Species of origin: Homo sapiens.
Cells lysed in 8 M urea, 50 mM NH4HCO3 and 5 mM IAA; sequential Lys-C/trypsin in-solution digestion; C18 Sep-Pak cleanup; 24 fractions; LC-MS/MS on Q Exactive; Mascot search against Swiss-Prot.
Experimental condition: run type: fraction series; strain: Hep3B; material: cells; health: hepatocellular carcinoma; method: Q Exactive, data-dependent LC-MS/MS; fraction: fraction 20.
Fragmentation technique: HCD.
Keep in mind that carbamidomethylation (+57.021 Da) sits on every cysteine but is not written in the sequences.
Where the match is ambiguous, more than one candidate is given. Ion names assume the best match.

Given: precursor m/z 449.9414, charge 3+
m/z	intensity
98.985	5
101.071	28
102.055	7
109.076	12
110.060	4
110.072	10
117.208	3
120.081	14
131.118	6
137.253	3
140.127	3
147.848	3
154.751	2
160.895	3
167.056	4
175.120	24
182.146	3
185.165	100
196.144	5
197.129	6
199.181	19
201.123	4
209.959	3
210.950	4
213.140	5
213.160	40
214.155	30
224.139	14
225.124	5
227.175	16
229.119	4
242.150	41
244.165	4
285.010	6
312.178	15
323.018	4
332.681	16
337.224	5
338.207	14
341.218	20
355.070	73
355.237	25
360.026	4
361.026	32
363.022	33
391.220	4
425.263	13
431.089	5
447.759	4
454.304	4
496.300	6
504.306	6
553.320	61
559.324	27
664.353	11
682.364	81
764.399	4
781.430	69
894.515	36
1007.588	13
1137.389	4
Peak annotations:
- 175.120: y1 +R
- 312.178: y2 +H
- 425.263: y3 +L
- 496.300: y4 +A
- 553.320: y5 +G
- 682.364: y6 +E
- 781.430: y7 +V
- 391.220: y7²⁺
- 894.515: y8 +L
- 447.759: y8²⁺
- 1007.588: y9 +L
- 504.306: y9²⁺
- 213.160: b2 +VL
- 341.218: b3 +Q
- 454.304: b4 +L
- 664.353: y6-H2O
- 332.681: y6-H2O²⁺
- 764.399: y7-NH3
- 559.324: y10-H2O²⁺
- 185.165: a2
- 199.181: int LL-CO
- 201.123: int VE-CO
- 214.155: int LQ-CO
- 227.175: int LL
- 229.119: int VE
- 242.150: int LQ
- 355.237: int LQL
- 101.071: Imm-Q
- 102.055: Imm-E
- 110.072: Imm-H
Candidates:
* VLQLLVEGALHR - 0.99
Calculated mass: 1346.8034 Da
Taxon: Homo sapiens
Neutral mass: 1346.802 Da
Residues whose order the peaks leave open: V1-L2